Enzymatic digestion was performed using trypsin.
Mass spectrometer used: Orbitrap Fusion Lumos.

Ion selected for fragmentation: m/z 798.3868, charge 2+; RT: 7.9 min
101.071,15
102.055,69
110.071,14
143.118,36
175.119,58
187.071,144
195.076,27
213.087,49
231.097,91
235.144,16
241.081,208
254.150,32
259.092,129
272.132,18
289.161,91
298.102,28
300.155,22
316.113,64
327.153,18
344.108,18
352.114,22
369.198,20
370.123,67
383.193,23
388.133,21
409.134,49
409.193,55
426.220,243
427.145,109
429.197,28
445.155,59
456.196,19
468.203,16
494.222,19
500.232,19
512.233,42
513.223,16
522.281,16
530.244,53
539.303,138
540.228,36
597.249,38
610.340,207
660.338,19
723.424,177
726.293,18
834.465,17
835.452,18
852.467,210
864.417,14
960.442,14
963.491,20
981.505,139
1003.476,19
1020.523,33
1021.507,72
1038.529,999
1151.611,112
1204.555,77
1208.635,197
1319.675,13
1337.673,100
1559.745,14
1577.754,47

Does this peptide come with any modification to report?
No, none.

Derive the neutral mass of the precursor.
1594.759 Da, found by subtracting 1.00728 from the m/z and multiplying the difference by 2.

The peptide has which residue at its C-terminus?
Arginine, symbol R.

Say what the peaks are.
102.055 a1, 110.071 imm(H), 175.119 y1, 187.071 int EG, 231.097 a2, 241.081 b2-H2O, 259.092 b2, 272.132 y2-NH3, 289.161 y2, 298.102 int EEG-H2O, 300.155 int EGI, 316.113 int EEG, 370.123 b3-H2O, 388.133 b3, 409.193 y3-NH3, 426.220 y3, 427.145 b4-H2O, 429.197 int EEGI, 445.155 b4, 522.281 y4-NH3, 539.303 y4, 540.228 b5-H2O, 597.249 b6-H2O, 610.340 y5, 660.338 y12-H2O^2, 723.424 y6, 726.293 b7-H2O, 852.467 y7, 963.491 y8-H2O, 981.505 y8, 1020.523 y9-H2O, 1021.507 y9-NH3, 1038.529 y9, 1151.611 y10, 1208.635 y11, 1319.675 y12-H2O, 1337.673 y12

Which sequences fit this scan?
EEEGIGEELAIHNR
Match confidence: 99%
Not ruled out: none in contention

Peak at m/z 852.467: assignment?
The peak at m/z 852.467 is y7: the last 7 residues (ELAIHNR), charge 1+.

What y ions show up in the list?
y1, y2, y3, y4, y5, y6, y7, y8, y9, y10, y11 and y12.

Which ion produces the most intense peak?
The m/z 1038.529 peak is y9, meaning the last 9 residues (GEELAIHNR), charge 1+.

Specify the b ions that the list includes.
b2, b3 and b4.